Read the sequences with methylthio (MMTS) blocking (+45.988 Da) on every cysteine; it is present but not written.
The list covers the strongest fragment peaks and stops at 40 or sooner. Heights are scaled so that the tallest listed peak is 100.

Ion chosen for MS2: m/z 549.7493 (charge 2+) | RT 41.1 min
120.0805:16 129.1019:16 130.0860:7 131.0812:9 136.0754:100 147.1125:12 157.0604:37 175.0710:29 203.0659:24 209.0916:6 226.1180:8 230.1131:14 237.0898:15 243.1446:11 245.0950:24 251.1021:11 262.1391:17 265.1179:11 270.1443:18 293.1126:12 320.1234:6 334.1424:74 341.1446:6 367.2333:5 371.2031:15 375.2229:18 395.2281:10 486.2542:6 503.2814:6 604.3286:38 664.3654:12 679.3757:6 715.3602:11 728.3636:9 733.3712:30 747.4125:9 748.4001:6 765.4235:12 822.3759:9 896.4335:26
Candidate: SDYETQLDK
Match confidence: almost certain, 99%
Mods: none | Chemical formula: C46H71N11O20 | Error: -3.3 ppm | Cleavages seen: 7 of 8 | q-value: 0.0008 | Residues the ladder does not order: S1-D2
Interpreted peaks:
147.1125	y1
262.1391	y2
375.2229	y3
503.2814	y4
604.3286	y5
733.3712	y6
896.4335	y7
203.0659	b2
129.1019	y1-18
130.0860	y1-17
486.2542	y4-17
715.3602	y6-18
175.0710	a2
230.1131	internal TQ
265.1179	internal YE-28
293.1126	internal YE
136.0754	Y immonium
Likely co-fragmented peptide: NKQPPSIPM[Oxidation]A, charge 2, m/z 549.78; its peaks: y2 237.0898, b2 243.1446, y3 334.1424, b3 371.2031, y7 728.3636, b7 765.4235

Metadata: Species: Marchantia polymorpha. Enzyme used for proteolysis: trypsin. Which instrument and fragmentation? Orbitrap Exploris 480 and HCD.